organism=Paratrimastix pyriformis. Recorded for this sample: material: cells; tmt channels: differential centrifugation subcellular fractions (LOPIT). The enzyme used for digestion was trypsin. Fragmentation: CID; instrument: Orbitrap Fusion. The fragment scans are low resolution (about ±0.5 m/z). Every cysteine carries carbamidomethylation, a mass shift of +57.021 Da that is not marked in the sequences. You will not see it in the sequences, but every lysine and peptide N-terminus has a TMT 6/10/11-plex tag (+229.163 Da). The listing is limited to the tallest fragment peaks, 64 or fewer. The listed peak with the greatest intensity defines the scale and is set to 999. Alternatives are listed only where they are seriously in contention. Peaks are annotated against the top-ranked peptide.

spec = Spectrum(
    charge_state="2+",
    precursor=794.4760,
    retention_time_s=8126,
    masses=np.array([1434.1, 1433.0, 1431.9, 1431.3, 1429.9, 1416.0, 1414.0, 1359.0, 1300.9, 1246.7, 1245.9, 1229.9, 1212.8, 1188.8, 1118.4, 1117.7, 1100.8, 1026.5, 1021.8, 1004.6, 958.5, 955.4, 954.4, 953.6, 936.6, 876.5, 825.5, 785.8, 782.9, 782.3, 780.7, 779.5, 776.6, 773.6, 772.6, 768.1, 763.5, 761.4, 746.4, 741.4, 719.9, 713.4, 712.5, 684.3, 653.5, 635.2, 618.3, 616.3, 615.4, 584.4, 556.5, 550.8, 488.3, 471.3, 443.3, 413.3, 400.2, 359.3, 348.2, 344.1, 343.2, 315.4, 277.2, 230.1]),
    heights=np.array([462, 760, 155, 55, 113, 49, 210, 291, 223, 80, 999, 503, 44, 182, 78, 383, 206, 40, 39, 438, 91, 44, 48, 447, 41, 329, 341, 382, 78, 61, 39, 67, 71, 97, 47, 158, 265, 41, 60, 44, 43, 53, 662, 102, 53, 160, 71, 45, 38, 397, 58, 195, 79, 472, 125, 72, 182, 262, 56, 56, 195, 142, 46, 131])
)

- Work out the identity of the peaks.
  a1 = 315.4, b1 = 343.2, y3 = 359.3, b2 = 400.2, a3 = 443.3, b3 = 471.3, y4 = 488.3, a4 = 556.5, b4 = 584.4, y5-NH3 = 618.3, y5 = 635.2, a5 = 684.3, b5 = 712.5, b5 13C = 713.4, y6-NH3 = 746.4, y6 = 763.5, p-H2O++ = 785.8, b6 = 825.5, y7 = 876.5, b7-NH3 = 936.6, b7 = 953.6, b7 13C = 954.4, y8 = 1004.6, b8 = 1100.8, y9 = 1117.7, y10 = 1188.8, b9-NH3 = 1212.8, b9 = 1229.9, y11 = 1245.9, b10 = 1300.9, b11 = 1414.0

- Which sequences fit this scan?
  1) LGALQLQFEALR (prob. 99%)

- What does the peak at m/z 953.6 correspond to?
  What appears at m/z 953.6 is b7, namely the first 7 residues (LGALQLQ), charge 1+.